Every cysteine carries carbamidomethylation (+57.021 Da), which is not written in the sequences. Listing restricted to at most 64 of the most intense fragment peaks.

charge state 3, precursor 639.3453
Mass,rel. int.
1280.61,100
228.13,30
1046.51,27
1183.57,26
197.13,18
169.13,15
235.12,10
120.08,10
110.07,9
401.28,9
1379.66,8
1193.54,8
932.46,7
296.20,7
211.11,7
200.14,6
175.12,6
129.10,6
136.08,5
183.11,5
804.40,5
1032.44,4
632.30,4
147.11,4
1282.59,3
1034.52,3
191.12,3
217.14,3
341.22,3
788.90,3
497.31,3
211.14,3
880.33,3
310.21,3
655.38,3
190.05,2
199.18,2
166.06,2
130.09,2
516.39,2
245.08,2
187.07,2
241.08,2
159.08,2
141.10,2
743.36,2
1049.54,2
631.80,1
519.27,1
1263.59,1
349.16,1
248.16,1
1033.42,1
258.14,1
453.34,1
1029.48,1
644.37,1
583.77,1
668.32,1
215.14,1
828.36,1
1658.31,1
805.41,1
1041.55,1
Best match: INLPVVPHNQCQDLLR (confidence 0.99)
Modifications: only the fixed ones | Formula: C83H138N26O24S | Theoretical neutral mass: 1915.0098 Da | Precursor error: +2.2 ppm | Matched intensity: 75% | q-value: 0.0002 | Source protein: Phenoloxidase-activating factor 2 (LOC100576326, A0A7M7IGQ7) | Protein positions: 306-321 | Protein's organism: Apis mellifera | Order not shown by the fragments: I1-N2, P4-V5, Q12-D13
Interpreted peaks: immonium H = 110.07, int(PV-CO) = 169.13, y1+ = 175.12, int(PV) = 197.13, a2+ = 200.14, b2-NH3+ = 211.11, int(LP) = 211.14, b2+ = 228.13, int(PH) = 235.12, int(PVV) = 296.20, int(LPV) = 310.21, b3+ = 341.22, int(PHN) = 349.16, y3+ = 401.28, y9-NH3++ = 583.77, y10-H2O++ = 631.80, y10-NH3++ = 632.30, y5+ = 644.37, y6+ = 804.40, y7+ = 932.46, y8-NH3+ = 1029.48, y8+ = 1046.51, y9+ = 1183.57, y10-NH3+ = 1263.59, y10+ = 1280.61, y11+ = 1379.66

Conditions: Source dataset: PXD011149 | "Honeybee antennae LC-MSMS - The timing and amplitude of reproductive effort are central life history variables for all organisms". This one is from Apis mellifera. Peptides were generated by digestion with trypsin. The experiment used Q Exactive as its mass spectrometer.